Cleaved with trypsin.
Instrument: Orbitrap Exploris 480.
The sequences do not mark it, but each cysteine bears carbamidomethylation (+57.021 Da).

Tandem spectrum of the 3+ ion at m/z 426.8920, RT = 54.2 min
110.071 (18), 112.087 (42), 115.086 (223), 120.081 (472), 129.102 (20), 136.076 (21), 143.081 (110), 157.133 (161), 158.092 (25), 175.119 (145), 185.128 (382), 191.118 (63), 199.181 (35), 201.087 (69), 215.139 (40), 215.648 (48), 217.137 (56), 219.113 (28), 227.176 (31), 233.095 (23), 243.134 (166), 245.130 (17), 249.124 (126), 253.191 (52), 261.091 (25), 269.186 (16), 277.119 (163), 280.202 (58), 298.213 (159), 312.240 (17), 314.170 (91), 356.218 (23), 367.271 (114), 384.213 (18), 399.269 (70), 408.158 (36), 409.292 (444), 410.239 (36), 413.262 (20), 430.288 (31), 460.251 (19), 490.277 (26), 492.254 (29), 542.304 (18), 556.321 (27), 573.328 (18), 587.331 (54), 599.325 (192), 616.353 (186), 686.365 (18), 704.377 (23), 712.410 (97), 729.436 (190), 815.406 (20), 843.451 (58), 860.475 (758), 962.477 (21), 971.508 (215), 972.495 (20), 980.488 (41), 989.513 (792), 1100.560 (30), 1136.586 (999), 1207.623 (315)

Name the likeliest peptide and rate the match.
AAFEMIGEVRR [99%]

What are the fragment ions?
112.09 R-NH3 immonium | 115.09 a2 | 120.08 F immonium | 143.08 b2 | 158.09 y1-NH3 | 175.12 y1 | 191.12 int. AF-CO | 215.65 y3 2+ | 217.14 int. MI-CO | 219.11 int. AF | 233.10 int. EM-CO | 245.13 int. MI | 249.12 int. FE-CO | 261.09 int. EM | 277.12 int. FE | 356.22 y6-H2O 2+ | 408.16 int. FEM | 413.26 y3-NH3 | 430.29 y3 | 542.30 y4-NH3 | 599.33 y5-NH3 | 616.35 y5 | 712.41 y6-NH3 | 729.44 y6 | 843.45 y7-NH3 | 860.48 y7 | 971.51 y8-H2O | 972.50 y8-NH3 | 989.51 y8 | 1136.59 y9 | 1207.62 y10

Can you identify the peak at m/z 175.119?
What appears at m/z 175.119 is y1, namely the last residue (R), charge 1+.

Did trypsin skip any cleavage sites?
1 found, after R10.